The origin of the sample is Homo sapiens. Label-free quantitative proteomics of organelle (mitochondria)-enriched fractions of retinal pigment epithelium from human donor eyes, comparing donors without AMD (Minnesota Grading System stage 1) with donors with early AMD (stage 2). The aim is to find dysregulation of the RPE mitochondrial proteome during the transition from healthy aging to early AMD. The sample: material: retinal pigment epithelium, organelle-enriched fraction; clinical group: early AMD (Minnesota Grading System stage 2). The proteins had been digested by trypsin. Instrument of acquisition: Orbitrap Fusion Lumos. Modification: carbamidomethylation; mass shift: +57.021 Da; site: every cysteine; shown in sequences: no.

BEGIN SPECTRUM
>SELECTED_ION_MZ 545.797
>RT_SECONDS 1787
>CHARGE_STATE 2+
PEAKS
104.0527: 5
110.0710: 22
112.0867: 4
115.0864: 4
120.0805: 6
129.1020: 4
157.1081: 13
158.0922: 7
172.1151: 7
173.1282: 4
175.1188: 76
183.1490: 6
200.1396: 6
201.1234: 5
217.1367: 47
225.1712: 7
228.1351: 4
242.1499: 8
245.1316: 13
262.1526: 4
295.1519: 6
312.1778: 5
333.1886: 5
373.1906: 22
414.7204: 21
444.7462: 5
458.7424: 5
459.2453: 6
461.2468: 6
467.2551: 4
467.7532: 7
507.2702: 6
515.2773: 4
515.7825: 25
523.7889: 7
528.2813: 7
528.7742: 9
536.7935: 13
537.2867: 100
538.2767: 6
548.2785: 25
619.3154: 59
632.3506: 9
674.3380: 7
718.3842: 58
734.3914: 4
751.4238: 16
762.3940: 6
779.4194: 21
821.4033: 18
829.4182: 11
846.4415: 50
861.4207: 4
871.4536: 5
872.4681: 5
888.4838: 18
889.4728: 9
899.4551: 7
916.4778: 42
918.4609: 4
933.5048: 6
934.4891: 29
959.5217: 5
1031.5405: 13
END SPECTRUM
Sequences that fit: {"RLFTNFHR": "70%", "RIFTNFHR": "30%"}
These differ only by I and L, which have the same mass.
Assignments (best match): 110.0710 (imm(H)) | 112.0867 (imm(R-NH3)) | 120.0805 (imm(F)) | 157.1081 (y1-H2O) | 158.0922 (y1-NH3) | 175.1188 (y1) | 295.1519 (y2-NH3) | 312.1778 (y2) | 458.7424 (b7 2+) | 459.2453 (y3) | 536.7935 (p-H2O 2+) | 537.2867 (p-NH3 2+) | 632.3506 (b5) | 674.3380 (y5) | 751.4238 (a6) | 762.3940 (b6-NH3) | 779.4194 (b6) | 821.4033 (y6) | 888.4838 (a7) | 899.4551 (b7-NH3) | 916.4778 (b7) | 934.4891 (y7)
Likely interfering peptide: MLQVASQASR [z=2] - 245.1316 (b2) | 262.1526 (y2) | 333.1886 (y3) | 373.1906 (b3) | 461.2468 (y4) | 548.2785 (y5) | 619.3154 (y6) | 718.3842 (y7) | 829.4182 (b8) | 846.4415 (y8) | 959.5217 (y9)